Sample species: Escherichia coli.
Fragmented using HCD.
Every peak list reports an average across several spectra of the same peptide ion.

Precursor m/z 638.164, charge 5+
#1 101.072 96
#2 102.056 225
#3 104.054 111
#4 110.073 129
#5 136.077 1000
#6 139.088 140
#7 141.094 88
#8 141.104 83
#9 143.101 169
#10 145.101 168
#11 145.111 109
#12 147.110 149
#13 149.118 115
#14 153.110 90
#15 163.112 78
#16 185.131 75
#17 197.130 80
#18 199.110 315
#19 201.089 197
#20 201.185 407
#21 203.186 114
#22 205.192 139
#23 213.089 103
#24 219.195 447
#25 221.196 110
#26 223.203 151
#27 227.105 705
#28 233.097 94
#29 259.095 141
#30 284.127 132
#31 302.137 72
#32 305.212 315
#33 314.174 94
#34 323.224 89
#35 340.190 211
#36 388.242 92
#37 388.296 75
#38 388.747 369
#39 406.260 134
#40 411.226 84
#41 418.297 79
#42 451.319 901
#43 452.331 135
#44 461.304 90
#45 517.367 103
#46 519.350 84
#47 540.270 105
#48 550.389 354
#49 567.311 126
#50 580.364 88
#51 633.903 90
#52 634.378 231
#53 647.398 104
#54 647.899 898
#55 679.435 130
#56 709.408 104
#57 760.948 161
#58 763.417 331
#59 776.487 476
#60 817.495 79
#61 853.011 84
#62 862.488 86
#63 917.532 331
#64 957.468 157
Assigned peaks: 136.077 is imm Y, 451.319 is y1, 647.899 is b6(2+), 227.105 is internal PE, 776.487 is y4, 388.747 is y4(2+), 550.389 is y2, 763.417 is b4, 917.532 is b11(2+), 199.110 is internal PE-CO, 305.212 is tag ion, 634.378 is b3, 102.056 is imm E, 340.190 is internal PEI, 201.089 is internal AE, 760.948 is b8(2+), 406.260 is b1, 284.127 is internal AET-H2O, 679.435 is y3, 540.270 is internal PEIAE, 314.174 is internal EIA, 862.488 is b5, 411.226 is internal PEIA, 853.011 is b10(2+), 519.350 is b2, 817.495 is b9(2+), 185.131 is internal IA, 302.137 is internal AET
Assignment: [iTRAQ8plex]-TLDEVK[iTRAQ8plex]PEIAELAETYPEVK[iTRAQ8plex] - 99%
Formula: C123[13C]21H236N31[15N]3O45
Calculated mass: 3185.7839 Da
Matched intensity: 64%
Taxon: Escherichia coli